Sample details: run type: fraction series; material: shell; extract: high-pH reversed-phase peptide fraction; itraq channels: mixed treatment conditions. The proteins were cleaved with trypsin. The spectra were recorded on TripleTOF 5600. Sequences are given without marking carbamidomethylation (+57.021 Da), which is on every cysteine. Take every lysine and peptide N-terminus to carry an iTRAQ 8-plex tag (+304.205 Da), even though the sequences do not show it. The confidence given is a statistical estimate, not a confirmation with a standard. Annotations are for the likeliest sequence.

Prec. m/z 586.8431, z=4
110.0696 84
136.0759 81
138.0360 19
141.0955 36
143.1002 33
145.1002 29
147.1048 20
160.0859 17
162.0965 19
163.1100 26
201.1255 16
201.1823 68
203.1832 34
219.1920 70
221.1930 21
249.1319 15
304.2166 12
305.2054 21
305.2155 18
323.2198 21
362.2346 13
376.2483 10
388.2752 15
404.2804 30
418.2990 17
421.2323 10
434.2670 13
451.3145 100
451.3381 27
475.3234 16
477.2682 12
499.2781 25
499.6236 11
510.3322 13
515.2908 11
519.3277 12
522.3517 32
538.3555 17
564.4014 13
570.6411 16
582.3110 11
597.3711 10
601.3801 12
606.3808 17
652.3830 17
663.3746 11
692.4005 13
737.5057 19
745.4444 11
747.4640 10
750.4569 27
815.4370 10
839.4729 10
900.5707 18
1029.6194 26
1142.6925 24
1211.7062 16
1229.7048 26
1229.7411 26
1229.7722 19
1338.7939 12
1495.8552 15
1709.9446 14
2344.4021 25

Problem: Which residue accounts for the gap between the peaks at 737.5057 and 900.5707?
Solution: Delta = 163.0650; match: tyrosine (Y) (residue mass 163.0633).

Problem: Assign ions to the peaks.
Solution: 451.3145 -> y1 +K, 522.3517 -> y2 +A, 750.4569 -> y4 +DL, 737.5057 -> b1 +K, 900.5707 -> b2 +Y, 1029.6194 -> b3 +E, 1142.6925 -> b4 +L, 1229.7411 -> b5 +S, 1495.8552 -> b7 +HE, 499.2781 -> b7^3+, 1709.9446 -> b9 +VD, 570.6411 -> b9^3+, 1211.7062 -> b5-H2O, 110.0696 -> H immonium, 136.0759 -> Y immonium

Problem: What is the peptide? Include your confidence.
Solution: {"KYELSHEVDLAK": 0.99}

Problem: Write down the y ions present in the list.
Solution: y1, y2 and y4.

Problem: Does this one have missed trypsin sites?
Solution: After K1; 1 in total.